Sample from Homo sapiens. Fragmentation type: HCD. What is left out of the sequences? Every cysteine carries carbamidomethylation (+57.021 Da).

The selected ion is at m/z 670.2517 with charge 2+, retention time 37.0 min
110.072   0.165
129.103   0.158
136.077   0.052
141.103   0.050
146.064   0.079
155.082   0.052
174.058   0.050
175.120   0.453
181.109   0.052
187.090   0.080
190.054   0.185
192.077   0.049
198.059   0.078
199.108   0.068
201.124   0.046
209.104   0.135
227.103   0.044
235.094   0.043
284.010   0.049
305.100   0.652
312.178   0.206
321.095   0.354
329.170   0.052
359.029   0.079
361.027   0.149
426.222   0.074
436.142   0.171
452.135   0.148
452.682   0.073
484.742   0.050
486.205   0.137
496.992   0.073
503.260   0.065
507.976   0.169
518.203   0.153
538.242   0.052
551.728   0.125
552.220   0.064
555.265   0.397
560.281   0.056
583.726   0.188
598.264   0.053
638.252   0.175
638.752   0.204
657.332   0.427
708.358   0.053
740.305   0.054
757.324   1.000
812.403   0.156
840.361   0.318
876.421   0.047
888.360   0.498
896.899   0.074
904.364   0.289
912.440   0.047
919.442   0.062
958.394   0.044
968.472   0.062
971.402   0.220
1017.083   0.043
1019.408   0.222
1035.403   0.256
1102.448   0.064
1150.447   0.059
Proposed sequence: [Acetyl]-MMMM[Oxidation]SDENHR, 75%; else [Acetyl]-MMM[Oxidation]MSDENHR, 15%
Too few site-determining ions to place the modification firmly.
Protein's organism: Homo sapiens
Peak assignments, assuming the first: imm(H) 110.072, a1 146.064, b1 174.058, y1 175.120, b2 305.100, y2 312.178, y3 426.222, b3 436.142, y7++ 452.682, y8-CH4SO++ 486.205, y8++ 518.203, y4-NH3 538.242, y9-CH4SO++ 551.728, y4 555.265, y9++ 583.726, precursor-CH4SO++ 638.252, precursor-CH4SO++ isotope 638.752, y6-NH3 740.305, y6 757.324, y7-CH4SO 840.361, y7 904.364, y8-CH4SO 971.402, y8 1035.403, y9-CH4SO 1102.448